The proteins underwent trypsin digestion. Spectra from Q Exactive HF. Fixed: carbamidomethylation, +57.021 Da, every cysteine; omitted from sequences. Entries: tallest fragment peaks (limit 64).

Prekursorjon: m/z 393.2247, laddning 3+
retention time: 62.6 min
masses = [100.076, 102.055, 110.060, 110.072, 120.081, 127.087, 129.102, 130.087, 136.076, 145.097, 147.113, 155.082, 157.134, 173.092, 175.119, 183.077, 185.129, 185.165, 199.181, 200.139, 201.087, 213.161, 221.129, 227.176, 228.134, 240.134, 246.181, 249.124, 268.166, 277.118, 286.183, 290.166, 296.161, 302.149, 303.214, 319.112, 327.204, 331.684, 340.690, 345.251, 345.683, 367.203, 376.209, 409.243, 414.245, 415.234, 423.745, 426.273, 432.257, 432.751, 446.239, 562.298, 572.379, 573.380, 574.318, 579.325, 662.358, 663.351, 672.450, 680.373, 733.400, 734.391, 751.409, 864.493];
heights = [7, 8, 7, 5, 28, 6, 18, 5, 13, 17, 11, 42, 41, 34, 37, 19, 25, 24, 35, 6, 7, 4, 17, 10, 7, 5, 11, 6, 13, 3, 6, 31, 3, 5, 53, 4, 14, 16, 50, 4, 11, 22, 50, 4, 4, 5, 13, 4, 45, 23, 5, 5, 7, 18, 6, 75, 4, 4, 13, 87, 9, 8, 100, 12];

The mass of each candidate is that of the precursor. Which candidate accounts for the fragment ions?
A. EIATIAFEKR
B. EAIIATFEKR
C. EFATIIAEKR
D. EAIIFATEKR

B, peptide EAIIATFEKR. Matching the b and y ions to the spectrum gives 7 for A, 12 for B, 4 for C and 9 for D.

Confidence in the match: 0.99
Peak annotations:
  751.409 y6
  680.373 y5
  579.325 y4
  303.214 y2
  340.690 y5²⁺
  376.209 y6²⁺
  432.257 y3
  157.134 int AI-CO
  175.119 y1
  199.181 int II-CO
  173.092 a2
  290.166 y4²⁺
  120.081 imm F
  185.129 int AI
  432.751 y7²⁺
  367.203 y6-H2O²⁺
  183.077 b2-H2O
  221.129 int TF-CO
  331.684 y5-H2O²⁺
  423.745 y7-H2O²⁺
  864.493 y7
  227.176 int II
  733.400 y6-H2O
  102.055 a1
  201.087 b2
  249.124 int TF
  415.234 y3-NH3
  562.298 y4-NH3
  663.351 y5-NH3
  409.243 b4-H2O
  414.245 y3-H2O
  662.358 y5-H2O
  277.118 int FE
  296.161 b3-H2O